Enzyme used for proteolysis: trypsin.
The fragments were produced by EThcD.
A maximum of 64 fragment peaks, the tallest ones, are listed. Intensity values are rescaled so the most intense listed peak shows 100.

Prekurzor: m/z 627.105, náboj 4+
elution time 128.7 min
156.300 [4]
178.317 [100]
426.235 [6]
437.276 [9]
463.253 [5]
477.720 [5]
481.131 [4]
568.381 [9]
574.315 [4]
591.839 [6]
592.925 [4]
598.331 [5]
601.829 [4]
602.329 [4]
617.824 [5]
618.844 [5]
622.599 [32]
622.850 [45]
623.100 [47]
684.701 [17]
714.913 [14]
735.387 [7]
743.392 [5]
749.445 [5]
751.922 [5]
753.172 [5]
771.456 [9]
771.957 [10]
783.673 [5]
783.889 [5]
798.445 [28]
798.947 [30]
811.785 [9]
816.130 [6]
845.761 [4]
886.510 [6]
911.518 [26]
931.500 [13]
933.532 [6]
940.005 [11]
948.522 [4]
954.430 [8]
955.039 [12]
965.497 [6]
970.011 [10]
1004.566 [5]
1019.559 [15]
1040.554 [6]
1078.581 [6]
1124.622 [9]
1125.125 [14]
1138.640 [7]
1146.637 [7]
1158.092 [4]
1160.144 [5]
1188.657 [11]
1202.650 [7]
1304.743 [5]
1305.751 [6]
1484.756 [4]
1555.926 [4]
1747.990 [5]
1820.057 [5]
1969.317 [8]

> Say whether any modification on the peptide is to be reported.
No, nothing to report.

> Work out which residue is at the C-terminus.
It is lysine (K).

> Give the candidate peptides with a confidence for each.
QILVPDVEHPGLLIMVHELPAGK
Match confidence: 99%
Also possible: none

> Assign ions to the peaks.
623.100 (precursor-NH3 4+ iso1), 622.850 (precursor-NH3 4+), 622.599 (precursor-H2O 4+), 798.947 (z15 2+ iso1), 798.445 (z15 2+), 911.518 (c8), 684.701 (y19 3+), 1019.559 (c18 2+), 1125.125 (c20 2+ iso1), 714.913 (c13 2+), 955.039 (c17 2+), 1188.657 (c22 2+), 970.011 (z18 2+), 771.957 (c14 2+ iso1), 568.381 (c5), 771.456 (c14 2+), 1124.622 (c20 2+), 437.276 (b4-NH3), 735.387 (z7), 1202.650 (c11), 886.510 (c16 2+), 1078.581 (z10), 965.497 (z9), 1305.751 (z12+H), 1304.743 (z12), 598.331 (z6), 1160.144 (c21 2+), 602.329 (c11 2+ iso1), 601.829 (c11 2+)

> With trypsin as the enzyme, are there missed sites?
The peptide contains none.